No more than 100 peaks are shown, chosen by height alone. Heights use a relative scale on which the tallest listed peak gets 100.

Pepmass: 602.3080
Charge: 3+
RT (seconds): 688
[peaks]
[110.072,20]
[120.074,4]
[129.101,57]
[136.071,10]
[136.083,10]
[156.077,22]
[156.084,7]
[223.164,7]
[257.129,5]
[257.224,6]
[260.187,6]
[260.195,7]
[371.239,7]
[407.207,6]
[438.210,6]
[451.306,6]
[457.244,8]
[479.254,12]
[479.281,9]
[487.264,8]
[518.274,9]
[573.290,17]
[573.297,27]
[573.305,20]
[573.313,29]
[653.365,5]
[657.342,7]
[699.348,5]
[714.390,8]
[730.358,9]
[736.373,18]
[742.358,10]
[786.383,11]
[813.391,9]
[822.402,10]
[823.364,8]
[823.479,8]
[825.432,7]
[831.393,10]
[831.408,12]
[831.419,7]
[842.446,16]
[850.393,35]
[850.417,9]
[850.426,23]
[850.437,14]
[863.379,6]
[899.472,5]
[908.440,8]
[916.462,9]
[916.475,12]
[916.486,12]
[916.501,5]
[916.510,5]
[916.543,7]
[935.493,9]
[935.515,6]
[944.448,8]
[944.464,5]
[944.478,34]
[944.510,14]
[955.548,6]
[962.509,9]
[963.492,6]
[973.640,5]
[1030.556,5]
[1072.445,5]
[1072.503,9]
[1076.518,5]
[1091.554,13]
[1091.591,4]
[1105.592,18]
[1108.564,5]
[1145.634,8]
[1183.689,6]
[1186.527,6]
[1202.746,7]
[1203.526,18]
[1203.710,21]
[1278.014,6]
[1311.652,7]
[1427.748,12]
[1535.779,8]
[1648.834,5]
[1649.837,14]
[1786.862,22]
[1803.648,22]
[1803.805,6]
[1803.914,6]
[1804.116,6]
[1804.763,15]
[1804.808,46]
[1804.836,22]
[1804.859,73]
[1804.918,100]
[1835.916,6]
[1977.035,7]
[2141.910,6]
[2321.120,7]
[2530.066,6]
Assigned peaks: y1 = 156.08 | y4 = 457.24 | y6 = 714.39 | y7 = 842.45 | y14 = 1648.83 | b3 = 371.24 | b5 = 573.30 | b6 = 736.37 | b7 = 850.42 | b8 = 963.49 | b9 = 1091.55 | b14 = 1649.84 | b14^2+ = 825.43 | precursor = 1804.92 | immonium H = 110.07
Rank 1: RTLSDYNIQKESTLH
ID confidence: 90%
Modifications: none
Formula: C77H125N23O27
Theoretical neutral mass: 1803.9115 Da
Precursor mass error: -5.2 ppm
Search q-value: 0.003
Measured neutral mass: 1803.902 Da
Residues whose order the peaks leave open: T2-L3, S4-D5, K10-E11, S12-L14

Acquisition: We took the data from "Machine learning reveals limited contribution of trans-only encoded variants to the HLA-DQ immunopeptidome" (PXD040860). organism=Homo sapiens. The sample: run type: fraction series; strain: IHW09084; material: HLA-homozygous B lymphoblastoid cells; medium: RPMI with 15% fetal bovine serum and sodium pyruvate; extract: HLA-DQ-bound peptides (SPVL3 antibody affinity eluate); fraction: RP-HPLC fraction 17. Measurement was carried out with no protease digestion. Spectra were acquired on TripleTOF 5600.